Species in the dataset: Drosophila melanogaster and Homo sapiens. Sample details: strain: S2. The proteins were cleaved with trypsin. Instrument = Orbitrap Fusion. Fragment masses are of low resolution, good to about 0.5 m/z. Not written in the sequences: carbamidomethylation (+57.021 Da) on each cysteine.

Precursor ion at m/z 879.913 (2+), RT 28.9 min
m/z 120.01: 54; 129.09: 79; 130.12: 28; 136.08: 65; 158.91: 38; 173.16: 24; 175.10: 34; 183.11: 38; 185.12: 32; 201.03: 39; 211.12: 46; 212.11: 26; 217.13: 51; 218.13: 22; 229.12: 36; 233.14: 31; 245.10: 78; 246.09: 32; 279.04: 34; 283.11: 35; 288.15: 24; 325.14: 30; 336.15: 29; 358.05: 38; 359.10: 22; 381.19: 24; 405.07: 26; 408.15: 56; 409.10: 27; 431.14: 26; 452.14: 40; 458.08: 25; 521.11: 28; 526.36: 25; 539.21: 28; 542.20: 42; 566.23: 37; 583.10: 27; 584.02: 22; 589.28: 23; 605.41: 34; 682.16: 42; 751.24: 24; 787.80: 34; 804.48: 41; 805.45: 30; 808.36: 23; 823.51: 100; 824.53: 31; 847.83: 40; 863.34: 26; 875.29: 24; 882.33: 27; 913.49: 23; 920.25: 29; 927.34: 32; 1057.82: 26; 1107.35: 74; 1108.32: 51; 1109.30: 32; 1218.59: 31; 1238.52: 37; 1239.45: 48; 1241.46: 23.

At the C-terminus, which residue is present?
Arginine, written R.

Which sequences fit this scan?
#1 IPFYMSTDCENLLR [0.99]

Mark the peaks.
120.01 → immonium F
136.08 → immonium Y
175.10 → y(1)
183.11 → a(2)
211.12 → b(2)
288.15 → y(2)
358.05 → b(3)
521.11 → b(4)
804.48 → y(6)
823.51 → y(13)++
1107.35 → y(9)
1108.32 → y(9) 13C
1238.52 → y(10)

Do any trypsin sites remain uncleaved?
None.

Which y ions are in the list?
y1, y2, y6, y9, y10 and y13.